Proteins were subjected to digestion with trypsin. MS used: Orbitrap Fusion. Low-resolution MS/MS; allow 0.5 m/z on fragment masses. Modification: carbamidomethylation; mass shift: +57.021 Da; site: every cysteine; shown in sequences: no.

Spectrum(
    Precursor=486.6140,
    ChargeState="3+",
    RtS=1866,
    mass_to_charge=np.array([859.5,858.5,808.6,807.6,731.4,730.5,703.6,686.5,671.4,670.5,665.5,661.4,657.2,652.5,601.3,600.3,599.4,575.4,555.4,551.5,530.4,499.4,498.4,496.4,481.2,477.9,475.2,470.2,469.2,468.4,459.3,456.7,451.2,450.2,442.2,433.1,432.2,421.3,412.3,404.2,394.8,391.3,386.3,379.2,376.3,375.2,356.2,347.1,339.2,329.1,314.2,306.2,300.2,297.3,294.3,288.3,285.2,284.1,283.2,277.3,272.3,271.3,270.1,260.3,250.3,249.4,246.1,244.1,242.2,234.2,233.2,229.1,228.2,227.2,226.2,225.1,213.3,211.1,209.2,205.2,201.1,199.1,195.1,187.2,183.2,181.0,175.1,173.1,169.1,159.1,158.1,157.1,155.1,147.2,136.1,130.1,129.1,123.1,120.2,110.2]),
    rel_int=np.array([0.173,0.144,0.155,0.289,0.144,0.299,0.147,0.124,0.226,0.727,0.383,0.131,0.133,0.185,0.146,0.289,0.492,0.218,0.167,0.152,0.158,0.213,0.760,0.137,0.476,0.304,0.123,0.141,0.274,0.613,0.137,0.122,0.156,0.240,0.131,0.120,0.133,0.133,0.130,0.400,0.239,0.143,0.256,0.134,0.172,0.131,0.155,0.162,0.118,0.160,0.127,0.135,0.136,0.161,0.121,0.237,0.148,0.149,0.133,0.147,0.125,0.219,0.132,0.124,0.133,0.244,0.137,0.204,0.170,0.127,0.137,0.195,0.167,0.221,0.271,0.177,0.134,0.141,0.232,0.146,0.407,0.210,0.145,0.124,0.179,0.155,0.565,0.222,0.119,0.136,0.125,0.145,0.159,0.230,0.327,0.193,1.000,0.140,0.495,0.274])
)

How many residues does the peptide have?
It contains 12 residues.

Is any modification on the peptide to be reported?
None to report.

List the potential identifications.
KDIFFHATPLIR
Probability: 0.99
Close rivals: -

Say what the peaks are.
175.1 [y1], 288.3 [y2], 498.4 [y4], 599.4 [y5], 670.5 [y6], 807.6 [y7], 404.2 [y7²⁺], 477.9 [y8²⁺], 551.5 [y9²⁺], 665.5 [y11²⁺], 244.1 [b2], 394.8 [b6²⁺], 859.5 [b7], 157.1 [y1-H2O], 271.3 [y2-NH3], 226.2 [b2-H2O], 120.2 [imm(F)], 499.4 [y4 M+1], 671.4 [y6 M+1], 808.6 [y7 M+1]